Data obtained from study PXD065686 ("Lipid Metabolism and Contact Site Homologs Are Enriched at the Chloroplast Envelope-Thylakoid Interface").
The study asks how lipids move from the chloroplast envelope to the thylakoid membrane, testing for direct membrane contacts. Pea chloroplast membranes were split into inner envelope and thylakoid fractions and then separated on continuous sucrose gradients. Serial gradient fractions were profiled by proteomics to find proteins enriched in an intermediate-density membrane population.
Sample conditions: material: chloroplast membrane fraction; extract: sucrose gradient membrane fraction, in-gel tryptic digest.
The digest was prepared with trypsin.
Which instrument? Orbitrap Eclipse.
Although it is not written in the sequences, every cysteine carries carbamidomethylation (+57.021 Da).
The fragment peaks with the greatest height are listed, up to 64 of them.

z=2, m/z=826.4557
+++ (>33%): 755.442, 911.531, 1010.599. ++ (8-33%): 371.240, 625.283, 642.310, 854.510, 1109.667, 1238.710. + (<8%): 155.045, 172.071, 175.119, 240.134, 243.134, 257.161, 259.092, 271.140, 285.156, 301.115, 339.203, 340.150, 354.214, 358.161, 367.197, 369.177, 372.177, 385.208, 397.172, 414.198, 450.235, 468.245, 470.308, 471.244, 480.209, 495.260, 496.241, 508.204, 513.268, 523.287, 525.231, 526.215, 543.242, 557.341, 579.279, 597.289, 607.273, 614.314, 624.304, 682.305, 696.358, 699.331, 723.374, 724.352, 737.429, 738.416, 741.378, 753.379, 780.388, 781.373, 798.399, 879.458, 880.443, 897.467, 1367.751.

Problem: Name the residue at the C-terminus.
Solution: Arginine, i.e. R.

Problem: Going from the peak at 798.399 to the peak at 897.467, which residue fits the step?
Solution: That is a gap of 99.068, so it matches valine (V) (residue mass 99.068).

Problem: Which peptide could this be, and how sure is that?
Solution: GNLEEVVGVPTSVPVR (0.99)

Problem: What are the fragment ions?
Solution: {"y1": 175.119, "y3": 371.240, "y4": 470.308, "y5": 557.341, "y7": 755.442, "y8": 854.510, "y9": 911.531, "y10": 1010.599, "y11": 1109.667, "y12": 1238.710, "y13": 1367.751, "b2": 172.071, "b3": 285.156, "b4": 414.198, "b5": 543.242, "b6": 642.310, "b7": 741.378, "b8": 798.399, "b9": 897.467, "y3-NH3": 354.214, "y7-H2O": 737.429, "y7-NH3": 738.416, "b2-NH3": 155.045, "b4-NH3": 397.172, "b5-H2O": 525.231, "b5-NH3": 526.215, "b6-H2O": 624.304, "b6-NH3": 625.283, "b7-H2O": 723.374, "b7-NH3": 724.352, "b8-H2O": 780.388, "b8-NH3": 781.373, "b9-H2O": 879.458, "b9-NH3": 880.443, "a3": 257.161, "a6": 614.314, "internal LE": 243.134, "internal EE": 259.092, "internal EEV-H2O": 340.150, "internal EEV": 358.161, "internal LEE": 372.177, "internal EVVG": 385.208, "internal LEEV": 471.244}